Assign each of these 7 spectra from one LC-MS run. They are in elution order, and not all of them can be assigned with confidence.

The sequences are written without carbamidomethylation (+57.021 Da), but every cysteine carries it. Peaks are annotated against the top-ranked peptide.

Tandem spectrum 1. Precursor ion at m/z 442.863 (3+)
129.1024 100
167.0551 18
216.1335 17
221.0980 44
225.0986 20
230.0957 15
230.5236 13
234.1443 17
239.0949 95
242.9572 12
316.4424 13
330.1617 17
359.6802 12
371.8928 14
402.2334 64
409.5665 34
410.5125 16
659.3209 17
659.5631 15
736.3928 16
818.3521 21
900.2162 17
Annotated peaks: 129.10 [y1-18] | 402.23 [y4] | 659.32 [y6] | 234.14 [y2] | 216.13 [b2] | 330.16 [y6^2+]
Peptide candidates:
- SKTPSS(+79.97)PCPASK (speculative)
- SKT(+79.97)PSSPCPASK (speculative)
- SKTPS(+79.97)SPCPASK (speculative)
- S(+79.97)KTPSSPCPASK (speculative)
Protein: Inner centromere protein (INCENP, Q9NQS7) | Position in protein: 476-487

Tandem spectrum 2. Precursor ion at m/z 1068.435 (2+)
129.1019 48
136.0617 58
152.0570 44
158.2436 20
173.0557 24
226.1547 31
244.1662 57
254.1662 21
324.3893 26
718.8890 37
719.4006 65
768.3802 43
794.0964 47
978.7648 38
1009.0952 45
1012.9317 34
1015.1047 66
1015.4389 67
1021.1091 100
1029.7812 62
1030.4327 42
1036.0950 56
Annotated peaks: 244.17 [y2] | 129.10 [y1-18] | 226.15 [b2]
Peptide candidates:
- KPLSLAGDEET(+79.97)ECQSS(+79.97)PK (speculative)
- KPLSLAGDEETECQS(+79.97)S(+79.97)PK (speculative)
- KPLS(+79.97)LAGDEETECQSS(+79.97)PK (speculative)
- KPLSLAGDEET(+79.97)ECQS(+79.97)SPK (speculative)

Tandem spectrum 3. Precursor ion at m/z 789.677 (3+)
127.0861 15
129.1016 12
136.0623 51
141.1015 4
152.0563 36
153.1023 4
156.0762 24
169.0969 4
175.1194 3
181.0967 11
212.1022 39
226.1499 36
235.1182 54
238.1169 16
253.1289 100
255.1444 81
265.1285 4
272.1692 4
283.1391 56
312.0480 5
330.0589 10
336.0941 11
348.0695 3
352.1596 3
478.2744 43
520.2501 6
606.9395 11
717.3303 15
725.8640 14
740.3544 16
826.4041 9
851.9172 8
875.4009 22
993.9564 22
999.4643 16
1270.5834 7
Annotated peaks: 253.13 [y2] | 255.14 [a4] | 283.14 [b4] | 235.12 [y2-18] | 478.27 [y4] | 212.10 [b3] | 156.08 [y1] | 875.40 [y16^2+] | 993.96 [y19-98^2+] | 999.46 [b12-98] | 127.09 [a2] | 336.09 [internal PAS(+79.97)] | 826.40 [y16-98^2+] | 1270.58 [y11] | 520.25 [b7-98] | 141.10 [internal AP-28] | 265.13 [b4-18] | 169.10 [internal AP]
Peptide candidates:
- GPGAPAS(+79.97)PSASHPQGLDTT(+79.97)PKPH (fair)
- GPGAPAS(+79.97)PSASHPQGLDT(+79.97)TPKPH (speculative)
Protein: Rho GTPase-activating protein 4 (ARHGAP4, P98171) | Position in protein: 924-946

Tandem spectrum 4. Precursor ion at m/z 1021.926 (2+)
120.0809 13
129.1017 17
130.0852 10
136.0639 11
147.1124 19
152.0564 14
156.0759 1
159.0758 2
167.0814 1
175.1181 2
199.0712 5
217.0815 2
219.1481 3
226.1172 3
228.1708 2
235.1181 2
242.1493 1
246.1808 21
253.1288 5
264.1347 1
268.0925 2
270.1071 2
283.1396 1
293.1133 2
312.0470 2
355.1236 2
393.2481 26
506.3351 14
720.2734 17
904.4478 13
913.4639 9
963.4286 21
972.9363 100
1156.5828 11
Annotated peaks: 972.94 [parent-98^2+] | 393.25 [y3] | 246.18 [y2] | 147.11 [y1] | 129.10 [y1-18] | 720.27 [b13-98^2+] | 506.34 [y4] | 120.08 [imm. F] | 1156.58 [y9] | 130.09 [y1-17] | 913.46 [y7] | 199.07 [internal SE-18] | 270.11 [b3-18] | 217.08 [internal SE] | 159.08 [b2] | 293.11 [internal YE] | 228.17 [y2-18]
Peptide candidates:
- ASES(+79.97)SSEEKDDYEIFVK (speculative)
- ASESSS(+79.97)EEKDDYEIFVK (speculative)
- ASESS(+79.97)SEEKDDYEIFVK (speculative)
Protein: Protein SON (SON, P18583) | Position in protein: 1779-1795

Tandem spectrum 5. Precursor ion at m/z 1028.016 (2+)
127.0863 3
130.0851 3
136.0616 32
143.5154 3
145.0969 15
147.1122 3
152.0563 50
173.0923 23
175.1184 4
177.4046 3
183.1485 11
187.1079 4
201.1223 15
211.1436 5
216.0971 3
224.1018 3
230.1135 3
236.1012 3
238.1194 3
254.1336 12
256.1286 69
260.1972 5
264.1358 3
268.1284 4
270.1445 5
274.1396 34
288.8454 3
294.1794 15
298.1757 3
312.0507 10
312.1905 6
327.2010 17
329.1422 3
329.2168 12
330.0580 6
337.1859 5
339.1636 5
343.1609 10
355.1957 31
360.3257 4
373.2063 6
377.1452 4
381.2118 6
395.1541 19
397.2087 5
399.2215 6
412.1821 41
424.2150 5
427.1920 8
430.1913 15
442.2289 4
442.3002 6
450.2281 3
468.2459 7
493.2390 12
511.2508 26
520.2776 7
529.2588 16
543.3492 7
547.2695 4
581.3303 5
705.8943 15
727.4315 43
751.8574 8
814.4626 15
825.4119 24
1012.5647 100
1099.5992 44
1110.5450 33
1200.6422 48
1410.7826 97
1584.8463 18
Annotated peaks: 1012.56 [y10-98] | 1410.78 [y14-98] | 256.13 [b3-18] | 1200.64 [y12-98] | 1099.60 [y11-98] | 727.43 [y7-98] | 274.14 [b3] | 1110.55 [y10] | 355.20 [b4-18] | 825.41 [y7] | 173.09 [b2] | 1584.85 [y16-98] | 529.26 [b6-18] | 201.12 [internal TV] | 145.10 [a2] | 294.18 [internal PLT-18] | 814.46 [y8-98] | 705.89 [y14-98^2+] | 329.22 [y3-98] | 183.15 [internal PL-28] | 427.19 [y3] | 543.35 [y5-98] | 399.22 [internal SPLT] | 442.30 [y4-98] | 312.19 [internal PLT] | 373.21 [b4] | 211.14 [internal PL] | 260.20 [y2] | 442.23 [b5-18] | 187.11 [internal VS] | 547.27 [b6] | 147.11 [y1] | 298.18 [internal SPL] | 130.09 [y1-17]
Peptide candidates:
- TATVSSPLTSPTSPSTLS(+79.97)LK (firm)
Intensity explained: 68% | Protein: Bridging integrator 2 (BIN2, Q9UBW5) | Position in protein: 268-287

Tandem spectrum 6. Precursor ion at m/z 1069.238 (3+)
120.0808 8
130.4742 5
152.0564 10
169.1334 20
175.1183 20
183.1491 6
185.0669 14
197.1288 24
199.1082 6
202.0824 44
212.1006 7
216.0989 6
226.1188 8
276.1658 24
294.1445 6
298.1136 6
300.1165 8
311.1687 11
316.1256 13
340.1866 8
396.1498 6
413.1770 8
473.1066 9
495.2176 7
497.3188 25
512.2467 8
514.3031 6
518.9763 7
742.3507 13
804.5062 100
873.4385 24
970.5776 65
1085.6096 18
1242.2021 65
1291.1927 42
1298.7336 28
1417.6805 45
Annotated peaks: 804.51 [y7] | 1242.20 [y24-98^2+] | 970.58 [y9-98] | 202.08 [b2] | 1291.19 [y24^2+] | 1298.73 [y25-98^2+] | 497.32 [y4] | 197.13 [internal PV] | 169.13 [internal PV-28] | 175.12 [y1] | 1085.61 [y21-98^2+] | 316.13 [b3] | 311.17 [internal NPV] | 413.18 [b4] | 512.25 [b5] | 495.22 [b5-17] | 298.11 [b3-18] | 396.15 [b4-17] | 216.10 [internal SQ]
Peptide candidates:
- NSNPVIAELSQAINSGTLLSKPS(+79.97)PPLPPKR (good)
Intensity explained: 71% | Protein: Phosphatase and actin regulator 4 (PHACTR4, Q8IZ21) | Position in protein: 269-298

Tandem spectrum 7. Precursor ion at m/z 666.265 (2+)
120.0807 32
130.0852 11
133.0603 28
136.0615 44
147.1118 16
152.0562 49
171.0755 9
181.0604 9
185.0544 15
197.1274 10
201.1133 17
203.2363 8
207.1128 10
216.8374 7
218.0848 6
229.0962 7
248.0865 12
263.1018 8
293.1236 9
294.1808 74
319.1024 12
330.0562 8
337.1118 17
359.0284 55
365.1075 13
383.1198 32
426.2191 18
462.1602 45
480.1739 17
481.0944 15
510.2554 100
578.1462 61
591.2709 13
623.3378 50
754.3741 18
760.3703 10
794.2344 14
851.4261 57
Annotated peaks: 510.26 [y4] | 294.18 [y2] | 578.15 [b5] | 851.43 [y7] | 623.34 [y5] | 383.12 [b4-98] | 120.08 [imm. F] | 426.22 [y7^2+] | 754.37 [y6] | 480.17 [b5-98] | 147.11 [y1] | 481.09 [b4] | 130.09 [y1-17] | 181.06 [b2-98]
Peptide candidates:
- (-17.03)-QS(+79.97)SDPMLSEFK (tentative)
- (-17.03)-QSS(+79.97)DPMLSEFK (tentative)
Protein: Rho guanine nucleotide exchange factor 1 (ARHGEF1, Q92888) | Position in protein: 629-639

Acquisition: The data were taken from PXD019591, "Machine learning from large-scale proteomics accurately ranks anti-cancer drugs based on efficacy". Sample: Homo sapiens. Sample conditions: material: cancer cell line. Protease for the digest: trypsin. The experiment used Q Exactive Plus as its mass spectrometer.